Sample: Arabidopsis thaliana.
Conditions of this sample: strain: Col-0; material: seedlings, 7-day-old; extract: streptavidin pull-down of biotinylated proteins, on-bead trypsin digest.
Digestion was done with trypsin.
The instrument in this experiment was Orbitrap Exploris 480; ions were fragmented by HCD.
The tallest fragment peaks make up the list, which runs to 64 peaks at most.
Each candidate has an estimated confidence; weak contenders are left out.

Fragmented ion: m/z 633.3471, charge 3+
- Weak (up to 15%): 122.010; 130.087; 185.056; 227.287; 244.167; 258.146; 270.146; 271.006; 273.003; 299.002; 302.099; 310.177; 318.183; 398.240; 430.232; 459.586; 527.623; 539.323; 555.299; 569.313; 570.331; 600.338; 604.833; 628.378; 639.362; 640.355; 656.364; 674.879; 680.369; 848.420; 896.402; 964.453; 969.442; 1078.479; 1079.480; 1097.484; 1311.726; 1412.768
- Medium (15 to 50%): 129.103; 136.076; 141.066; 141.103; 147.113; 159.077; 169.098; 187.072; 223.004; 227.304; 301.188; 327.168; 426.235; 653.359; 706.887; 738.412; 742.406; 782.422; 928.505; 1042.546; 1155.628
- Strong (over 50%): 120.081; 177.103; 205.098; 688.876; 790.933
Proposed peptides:
1) GFLPATGVLNHYRPVAVS | almost certain
Modified residues: none | Theoretical neutral mass: 1897.0210 Da | Intensity explained: 59% | Bond coverage: 9 of 17 | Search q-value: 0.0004
Ion assignments:
m/z 628.378: y6
m/z 928.505: y8 +HY
m/z 1042.546: y9 +N
m/z 1155.628: y10 +L
m/z 1311.726: y12 +GV
m/z 656.364: y12^2+
m/z 1412.768: y13 +T
m/z 706.887: y13^2+
m/z 742.406: y14^2+ +A
m/z 790.933: y15^2+ +P
m/z 527.623: y15^3+
m/z 205.098: b2 +GF
m/z 318.183: b3 +L
m/z 258.146: y3-H2O
m/z 782.422: y15-NH3^2+
m/z 569.313: b6-H2O
m/z 177.103: a2
m/z 141.066: internal TG-H2O
m/z 141.103: internal PA-CO
m/z 159.077: internal TG
m/z 169.098: internal PA
m/z 270.146: internal PAT
m/z 327.168: internal PATG
m/z 426.235: internal PATGV
m/z 539.323: internal PATGVL
m/z 120.081: immonium F
m/z 136.076: immonium Y